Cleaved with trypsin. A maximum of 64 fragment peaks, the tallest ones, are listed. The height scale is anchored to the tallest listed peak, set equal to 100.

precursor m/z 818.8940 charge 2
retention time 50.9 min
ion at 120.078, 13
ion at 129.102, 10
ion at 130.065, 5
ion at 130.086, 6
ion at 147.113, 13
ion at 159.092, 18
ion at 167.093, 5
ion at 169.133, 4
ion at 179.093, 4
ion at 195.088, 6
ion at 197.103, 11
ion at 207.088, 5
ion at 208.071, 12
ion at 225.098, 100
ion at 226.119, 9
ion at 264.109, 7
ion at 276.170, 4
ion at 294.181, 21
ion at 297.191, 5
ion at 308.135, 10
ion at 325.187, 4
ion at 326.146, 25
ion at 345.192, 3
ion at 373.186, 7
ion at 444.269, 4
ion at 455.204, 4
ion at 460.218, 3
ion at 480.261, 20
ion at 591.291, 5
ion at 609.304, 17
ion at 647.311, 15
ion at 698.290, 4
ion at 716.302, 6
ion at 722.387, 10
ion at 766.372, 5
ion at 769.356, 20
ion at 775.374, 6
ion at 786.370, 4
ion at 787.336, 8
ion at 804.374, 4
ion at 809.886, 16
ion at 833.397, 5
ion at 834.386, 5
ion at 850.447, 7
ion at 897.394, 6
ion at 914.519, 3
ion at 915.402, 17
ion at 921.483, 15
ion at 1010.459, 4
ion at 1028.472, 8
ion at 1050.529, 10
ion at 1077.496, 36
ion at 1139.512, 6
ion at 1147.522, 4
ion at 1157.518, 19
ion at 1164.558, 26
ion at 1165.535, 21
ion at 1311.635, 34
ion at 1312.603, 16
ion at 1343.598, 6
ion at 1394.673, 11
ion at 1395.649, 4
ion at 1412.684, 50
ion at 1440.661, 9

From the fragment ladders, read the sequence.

The uncharged mass of the precursor at m/z 818.8940 (2+) is 1635.773 Da.

y series | from C-terminus | start H2O + H+ (19.018):
y1 147.113: +128.095 = K
y2 294.181: +147.068 = F
y3 480.261: +186.080 = W
y4 609.304: +129.043 = E
y5 722.387: +113.083 = L/I
y6 850.447: +128.060 = Q
y7 921.483: +71.036 = A
y8 1050.529: +129.046 = E
y9 1164.558: +114.029 = N
y10 1311.635: +147.077 = F
y11 1412.684: +101.049 = T
From the final y ion to the whole peptide (MH+): 224.10 = a gap consistent with H + S

For the b series, read from the N-terminus and start from a proton (1.007):
b2 225.098: +224.091 = a gap consistent with H + S
b3 326.146: +101.048 = T
b 716.302: +390.156 = a gap, not read here
b 787.336: +71.034 = A
b 915.402: +128.066 = Q
b 1028.472: +113.070 = L/I
b 1157.518: +129.046 = E
b 1343.598: +186.080 = W
Interval from the last b ion to the full peptide (MH+ less H2O): 275.17 = a gap consistent with F + K

From these steps alone: {224.091}TFNEAQLEWFK. L = Leu or Ile.

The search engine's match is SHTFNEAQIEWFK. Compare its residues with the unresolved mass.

224.091: SH, 224.091 by calculation
Calculated mass 1635.768 Da; observed 1635.773 Da.

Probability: 99%
Ions assigned: y1-H2O at 129.102, y1-NH3 at 130.086, y1 at 147.113, imm. W at 159.092, a2 at 197.103, b2-H2O at 207.088, b2 at 225.098, y2-H2O at 276.170, y2 at 294.181, b3-H2O at 308.135, b3 at 326.146, b4-H2O at 455.204, y3 at 480.261, y4-H2O at 591.291, y4 at 609.304, y10-H2O 2+ at 647.311, b6-H2O at 698.290, b6 at 716.302, y5 at 722.387, y12-H2O 2+ at 766.372, y12 2+ at 775.374, b7 at 787.336, precursor-H2O 2+ at 809.886, y6 at 850.447, b8-H2O at 897.394, b8 at 915.402, y7 at 921.483, b9-H2O at 1010.459, b9 at 1028.472, y8 at 1050.529, b10-H2O at 1139.512, b10 at 1157.518, y9 at 1164.558, y10 at 1311.635, b11 at 1343.598, y11-H2O at 1394.673, y11-NH3 at 1395.649, y11 at 1412.684